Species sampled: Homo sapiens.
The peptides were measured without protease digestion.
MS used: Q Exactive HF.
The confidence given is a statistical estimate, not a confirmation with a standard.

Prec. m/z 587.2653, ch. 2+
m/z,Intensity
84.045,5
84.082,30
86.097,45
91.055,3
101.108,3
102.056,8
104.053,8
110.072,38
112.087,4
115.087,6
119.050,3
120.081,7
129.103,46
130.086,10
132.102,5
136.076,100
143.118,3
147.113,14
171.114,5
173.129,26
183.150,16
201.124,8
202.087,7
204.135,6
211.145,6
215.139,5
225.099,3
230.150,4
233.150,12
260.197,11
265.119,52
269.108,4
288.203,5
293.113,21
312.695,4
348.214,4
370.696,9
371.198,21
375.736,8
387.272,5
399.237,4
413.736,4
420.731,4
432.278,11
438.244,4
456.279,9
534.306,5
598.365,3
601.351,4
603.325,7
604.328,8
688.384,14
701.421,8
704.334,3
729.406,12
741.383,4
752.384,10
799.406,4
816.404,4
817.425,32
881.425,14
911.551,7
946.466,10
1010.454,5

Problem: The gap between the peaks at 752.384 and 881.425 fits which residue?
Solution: Taking the difference yields 129.041, in agreement with glutamate (E), residue mass 129.043.

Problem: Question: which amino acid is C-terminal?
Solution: L/I = leucine or isoleucine.

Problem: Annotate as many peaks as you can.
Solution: 132.102 y1 | 288.203 y2 | 387.272 y3 | 534.306 y4 | 752.384 y6 | 881.425 y7 | 293.113 b2 | 601.351 y5-CH4SO | 688.384 y6-CH4SO | 817.425 y7-CH4SO | 946.466 y8-CH4SO | 265.119 a2 | 84.045 immonium E-H2O | 86.097 immonium L/I | 102.056 immonium E | 104.053 immonium M | 112.087 immonium R-NH3 | 136.076 immonium Y

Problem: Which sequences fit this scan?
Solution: YEESMM(+15.99)VRL
Posterior probability: 0.95